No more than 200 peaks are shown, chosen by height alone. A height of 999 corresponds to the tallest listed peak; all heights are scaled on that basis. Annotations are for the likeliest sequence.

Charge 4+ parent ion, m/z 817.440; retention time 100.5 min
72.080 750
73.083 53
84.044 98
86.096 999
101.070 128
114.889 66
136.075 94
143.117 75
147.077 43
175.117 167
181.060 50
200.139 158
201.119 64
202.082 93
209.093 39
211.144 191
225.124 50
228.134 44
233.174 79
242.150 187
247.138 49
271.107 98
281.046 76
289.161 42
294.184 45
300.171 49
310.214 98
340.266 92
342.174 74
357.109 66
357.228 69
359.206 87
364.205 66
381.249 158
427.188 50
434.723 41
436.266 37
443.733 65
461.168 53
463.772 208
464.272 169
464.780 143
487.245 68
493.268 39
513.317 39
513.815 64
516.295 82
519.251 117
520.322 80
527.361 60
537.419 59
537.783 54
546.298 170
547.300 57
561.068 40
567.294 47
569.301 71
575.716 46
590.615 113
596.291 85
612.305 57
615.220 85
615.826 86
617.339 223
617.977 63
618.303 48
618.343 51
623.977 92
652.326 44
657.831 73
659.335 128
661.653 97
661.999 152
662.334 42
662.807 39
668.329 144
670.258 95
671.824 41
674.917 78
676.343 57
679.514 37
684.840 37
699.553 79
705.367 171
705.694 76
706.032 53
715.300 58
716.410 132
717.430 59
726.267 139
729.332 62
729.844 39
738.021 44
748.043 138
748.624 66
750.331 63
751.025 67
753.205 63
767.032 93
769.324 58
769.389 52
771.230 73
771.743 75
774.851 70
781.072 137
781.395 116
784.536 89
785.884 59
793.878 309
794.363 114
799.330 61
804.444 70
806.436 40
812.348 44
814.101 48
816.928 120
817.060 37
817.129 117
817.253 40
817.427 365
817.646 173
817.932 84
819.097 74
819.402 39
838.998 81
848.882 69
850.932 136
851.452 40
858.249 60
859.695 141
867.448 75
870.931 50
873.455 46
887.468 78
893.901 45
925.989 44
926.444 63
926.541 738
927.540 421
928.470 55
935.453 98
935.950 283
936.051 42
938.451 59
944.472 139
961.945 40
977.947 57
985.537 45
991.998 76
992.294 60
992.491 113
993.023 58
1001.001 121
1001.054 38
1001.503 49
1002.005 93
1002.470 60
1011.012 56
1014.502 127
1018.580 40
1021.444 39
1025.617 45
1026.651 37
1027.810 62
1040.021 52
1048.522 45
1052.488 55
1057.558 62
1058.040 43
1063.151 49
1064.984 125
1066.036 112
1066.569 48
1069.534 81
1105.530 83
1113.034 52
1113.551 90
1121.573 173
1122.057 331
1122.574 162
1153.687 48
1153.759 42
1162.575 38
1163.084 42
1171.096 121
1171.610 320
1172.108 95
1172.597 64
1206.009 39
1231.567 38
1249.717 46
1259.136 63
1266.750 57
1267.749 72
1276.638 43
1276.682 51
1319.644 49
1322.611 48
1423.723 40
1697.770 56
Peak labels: y1+ (175.117) | y2+ (289.161) | y5+ (546.298) | y6+ (617.339) | y7+ (716.410) | y9+ (926.541) | y9++ (463.772) | y10+ (1025.617) | y10++ (513.317) | y11+ (1153.687) | y12+ (1266.750) | b3+ (228.134) | b9++ (443.733) | b10+ (985.537) | b10++ (493.268) | b15++ (793.878) | b17+++ (596.291) | b18++ (944.472) | b19++ (1001.001) | b20++ (1057.558) | b20+++ (705.367) | b21++ (1121.573) | b21+++ (748.043) | b22++ (1171.096) | b22+++ (781.072) | y6-H2O++ (300.171) | y12-NH3+ (1249.717) | y24-NH3++ (1276.682) | b8-H2O+ (781.395) | b9-H2O++ (434.723) | b18-H2O++ (935.453) | b19-H2O++ (991.998) | b20-H2O++ (1048.522) | b22-NH3++ (1162.575) | a3+ (200.139) | internal-PL (211.144) | internal-LQ (242.150) | internal-VPL (310.214) | internal-PLVA (381.249) | V immonium (72.080) | E-H2O immonium (84.044) | L/I immonium (86.096) | Q immonium (101.070) | V immonium 13C (73.083) | y9++ 13C (464.272) | y5+ 13C (547.300) | y6+ 13C (618.343) | y9+ 13C (927.540) | b19++ 13C (1001.503) | b19++ 13C2 (1002.005) | b22-NH3++ 13C (1163.084) | y12+ 13C (1267.749)
ID: GGLVHPHTSVEDLDELSTLLQVPLVAGTVNR (confidence 0.90)
Modified residues: none
Elemental formula: C143H236N40O47
Theoretical neutral mass: 3265.7307 Da
Intensity explained: 41%
Bond coverage: 15 of 30
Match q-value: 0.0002
Neutral mass: 3265.731 Da

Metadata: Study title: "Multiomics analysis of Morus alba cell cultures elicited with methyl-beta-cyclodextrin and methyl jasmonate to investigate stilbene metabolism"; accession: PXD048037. Sample species: Morus alba. Conditions of this sample: material: suspension culture cells; extract: total protein, phenol extraction, tryptic digest. Enzymatic digestion was performed using trypsin. Instrument: 6550 iFunnel Q-TOF LC/MS; fragmentation: CID.